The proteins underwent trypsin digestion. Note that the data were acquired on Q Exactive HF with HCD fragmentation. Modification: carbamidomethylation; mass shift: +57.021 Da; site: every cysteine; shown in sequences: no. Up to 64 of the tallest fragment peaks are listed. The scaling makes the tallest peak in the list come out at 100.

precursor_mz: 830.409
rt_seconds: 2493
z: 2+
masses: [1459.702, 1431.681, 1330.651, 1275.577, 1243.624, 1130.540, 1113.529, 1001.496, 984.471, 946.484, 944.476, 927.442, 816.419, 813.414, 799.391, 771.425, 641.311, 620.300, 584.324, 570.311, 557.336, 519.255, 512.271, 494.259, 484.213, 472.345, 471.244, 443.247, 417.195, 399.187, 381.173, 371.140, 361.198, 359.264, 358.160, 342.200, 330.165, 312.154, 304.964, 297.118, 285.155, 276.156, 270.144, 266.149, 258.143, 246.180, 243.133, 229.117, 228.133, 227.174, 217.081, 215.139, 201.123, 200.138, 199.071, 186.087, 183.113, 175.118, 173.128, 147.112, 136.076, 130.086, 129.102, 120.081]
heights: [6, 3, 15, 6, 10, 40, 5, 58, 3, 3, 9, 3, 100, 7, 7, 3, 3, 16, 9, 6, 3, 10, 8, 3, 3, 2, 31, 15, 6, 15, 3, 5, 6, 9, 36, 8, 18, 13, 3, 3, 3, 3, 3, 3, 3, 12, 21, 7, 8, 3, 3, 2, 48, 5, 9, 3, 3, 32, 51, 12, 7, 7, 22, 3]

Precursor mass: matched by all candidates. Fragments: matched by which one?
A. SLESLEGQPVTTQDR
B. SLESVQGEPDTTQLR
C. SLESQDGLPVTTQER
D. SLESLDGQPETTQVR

A: SLESLEGQPVTTQDR. Per candidate, the matched b and y ions number 13 for A, 8 for B, 8 for C and 9 for D.

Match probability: 99%
Annotation: 173.128 (a2); 175.118 (y1); 183.113 (b2-H2O); 186.087 (internal GQ); 199.071 (internal ES-H2O); 201.123 (b2); 215.139 (internal LE-CO); 217.081 (internal ES); 243.133 (internal LE); 312.154 (b3-H2O); 330.165 (b3); 399.187 (b4-H2O); 417.195 (b4); 443.247 (internal LESL); 512.271 (b5-H2O); 519.255 (y4); 620.300 (y5); 641.311 (b6-H2O); 799.391 (y7-NH3); 816.419 (y7); 927.442 (y8-NH3); 944.476 (y8); 984.471 (y9-NH3); 1001.496 (y9); 1130.540 (y10); 1243.624 (y11); 1330.651 (y12); 1459.702 (y13)